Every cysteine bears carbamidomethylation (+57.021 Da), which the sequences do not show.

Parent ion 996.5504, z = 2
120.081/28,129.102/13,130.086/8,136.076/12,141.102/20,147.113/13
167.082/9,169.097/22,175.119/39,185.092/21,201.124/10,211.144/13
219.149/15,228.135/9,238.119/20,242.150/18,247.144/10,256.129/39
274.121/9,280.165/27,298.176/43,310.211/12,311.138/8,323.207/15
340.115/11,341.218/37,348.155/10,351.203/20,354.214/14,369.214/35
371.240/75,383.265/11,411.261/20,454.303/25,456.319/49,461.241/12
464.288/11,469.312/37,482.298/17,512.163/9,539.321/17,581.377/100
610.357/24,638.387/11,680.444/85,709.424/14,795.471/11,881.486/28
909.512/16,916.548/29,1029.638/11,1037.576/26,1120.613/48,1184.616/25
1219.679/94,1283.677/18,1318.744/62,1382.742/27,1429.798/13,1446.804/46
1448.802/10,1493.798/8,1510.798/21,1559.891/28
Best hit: APSLLQVVM[Oxidation]QNDVPIPVR
How sure: secure
Modifications: oxidation on M9; Elemental formula: C88H150N24O26S; Calculated monoisotopic mass: 1991.0874 Da; Error: -0.6 ppm; Bond coverage: 14 of 17; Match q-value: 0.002; Specificity: one end was not made by the enzyme
Ions assigned: 581.377 [y5] | 1219.679 [y11-CH4SO] | 680.444 [y6] | 371.240 [y3] | 1318.744 [y12-CH4SO] | 1120.613 [y10-CH4SO] | 1446.804 [y13-CH4SO] | 298.176 [internal-PSL] | 256.129 [b3] | 175.119 [y1] | 341.218 [a4] | 369.214 [b4] | 1559.891 [y14-CH4SO] | 280.165 [internal-PSL-H2O] | 1382.742 [y12] | 1037.576 [y9] | 1184.616 [y10] | 454.303 [a5] | 610.357 [b6] | 169.097 [b2] | 1510.798 [y13] | 185.092 [internal-PS] | 411.261 [internal-PSLL] | 141.102 [a2] | 238.119 [b3-H2O] | 351.203 [b4-H2O] | 1283.677 [y11] | 242.150 [internal-LQ] | 539.321 [internal-PSLLQ] | 482.298 [b5] | 909.512 [y8] | 354.214 [y3-NH3] | 709.424 [b7] | 211.144 [internal-PI] | 310.211 [internal-VPI] | 795.471 [y7] | 464.288 [b5-H2O] | 638.387 [internal-PSLLQV] | 201.124 [internal-SL] | 167.082 [internal-PS-H2O] | 228.135 [a3]

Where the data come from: Organisms in this study: Spodoptera frugiperda and Trichoplusia ni. The enzyme used for digestion was trypsin. Processing: isotope clusters collapsed and converted to charge 1; other peaks left as measured.